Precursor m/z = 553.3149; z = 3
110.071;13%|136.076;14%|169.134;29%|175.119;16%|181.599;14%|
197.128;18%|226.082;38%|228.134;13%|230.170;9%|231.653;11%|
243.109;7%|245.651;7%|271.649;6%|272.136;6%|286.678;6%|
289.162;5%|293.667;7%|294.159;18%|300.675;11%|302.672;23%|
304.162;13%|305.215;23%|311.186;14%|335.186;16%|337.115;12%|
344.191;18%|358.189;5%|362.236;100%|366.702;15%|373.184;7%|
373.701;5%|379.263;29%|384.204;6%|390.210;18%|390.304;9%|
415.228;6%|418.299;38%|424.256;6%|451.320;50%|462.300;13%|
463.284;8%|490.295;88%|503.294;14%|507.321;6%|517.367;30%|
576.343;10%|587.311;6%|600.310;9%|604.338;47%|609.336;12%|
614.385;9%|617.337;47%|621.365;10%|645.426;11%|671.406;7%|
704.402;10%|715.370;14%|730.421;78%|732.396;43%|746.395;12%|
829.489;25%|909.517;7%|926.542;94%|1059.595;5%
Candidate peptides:
- [TMTpro]-GQNQPVLNITNR	firm, 99%
Modifications: a TMTpro tag on the N-terminus
Formula: C64[13C]7H121N21[15N]2O22
Theoretical neutral mass: 1656.9232 Da
Precursor mass error: -0.2 ppm
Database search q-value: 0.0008
Protein: Carbamoyl-phosphate synthase [ammonia], mitochondrial (Cps1, Q8C196)
Protein's organism: Mus musculus
Measured neutral mass: 1656.923 Da
Annotated peaks:
362.236,b1
926.542,y8
490.295,b2
730.421,y6
604.338,b3
617.337,y5
732.396,b4
169.134,PV-28 internal
829.489,y7
305.215,intact tag
390.210,y3
197.128,PV internal
175.119,y1
715.370,b4-17
503.294,y4
228.134,LN internal
462.300,a2
576.343,a3
704.402,a4
600.310,y5-17
909.517,y8-17
243.109,QN internal
373.184,y3-17
424.256,PVLN internal
587.311,b3-17
272.136,y2-17
289.162,y2

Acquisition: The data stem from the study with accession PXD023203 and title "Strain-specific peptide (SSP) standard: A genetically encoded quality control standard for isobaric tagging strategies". The sample derives from Mus musculus. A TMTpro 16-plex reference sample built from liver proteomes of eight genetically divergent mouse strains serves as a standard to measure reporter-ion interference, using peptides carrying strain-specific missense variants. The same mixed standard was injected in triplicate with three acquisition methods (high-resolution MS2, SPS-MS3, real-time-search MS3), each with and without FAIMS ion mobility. Mouse liver proteins digested with trypsin, peptides labelled with TMTpro 16-plex, pooled 1:1 across channels, C18 SPE; Orbitrap Eclipse LC-MS with hrMS2, SPS-MS3 or RTS-MS3 acquisition, with or without FAIMS. Recorded for this sample: material: liver; mixed channels: liver from 8 mouse strains (129S1/SvImJ, A/J, C57BL/6J, CAST/EiJ, NOD/ShiLtJ, NZO/HlLtJ, PWK/PhJ, WSB/EiJ). The digestion used trypsin. The peptide ions were fragmented by HCD; the mass spectrometer was Orbitrap Eclipse.